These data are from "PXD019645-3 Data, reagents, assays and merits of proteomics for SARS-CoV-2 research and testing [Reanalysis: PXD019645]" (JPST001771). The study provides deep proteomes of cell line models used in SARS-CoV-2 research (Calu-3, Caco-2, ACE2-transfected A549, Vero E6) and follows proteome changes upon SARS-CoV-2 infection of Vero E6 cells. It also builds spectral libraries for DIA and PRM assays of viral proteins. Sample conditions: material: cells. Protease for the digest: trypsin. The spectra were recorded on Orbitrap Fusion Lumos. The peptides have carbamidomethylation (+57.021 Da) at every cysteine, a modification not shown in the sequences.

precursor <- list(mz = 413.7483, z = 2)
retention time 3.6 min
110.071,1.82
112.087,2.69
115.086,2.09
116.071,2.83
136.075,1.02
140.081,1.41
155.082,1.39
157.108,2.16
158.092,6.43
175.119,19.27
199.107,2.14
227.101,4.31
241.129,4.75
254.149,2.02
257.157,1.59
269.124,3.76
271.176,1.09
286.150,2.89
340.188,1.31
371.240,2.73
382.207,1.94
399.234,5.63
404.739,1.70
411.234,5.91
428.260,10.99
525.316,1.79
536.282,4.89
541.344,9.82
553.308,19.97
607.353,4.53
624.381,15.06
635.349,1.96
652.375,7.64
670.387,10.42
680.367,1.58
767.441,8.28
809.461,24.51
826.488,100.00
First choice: RELPGVR
Match confidence: 0.99
Modified residues: none; Chemical formula: C35H63N13O10; Calculated mass: 825.4821 Da; Mass error: -0.0 ppm; Intensity explained: 80%; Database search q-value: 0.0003; Residues the ladder does not order: P4-G5
What each peak is: 175.12 is y(1) +R; 428.26 is y(4) +PGV; 541.34 is y(5) +L; 271.18 is y(5)²⁺; 670.39 is y(6) +E; 286.15 is b(2) +RE; 399.23 is b(3) +L; 553.31 is b(5) +PG; 652.38 is b(6) +V; 157.11 is y(1)-H2O; 158.09 is y(1)-NH3; 257.16 is y(2)-NH3; 411.23 is y(4)-NH3; 269.12 is b(2)-NH3; 382.21 is b(3)-NH3; 536.28 is b(5)-NH3; 635.35 is b(6)-NH3; 371.24 is a(3); 525.32 is a(5); 624.38 is a(6); 404.74 is precursor-H2O²⁺; 826.49 is precursor; 254.15 is int PGV; 340.19 is int ELP; 112.09 is imm(R-NH3)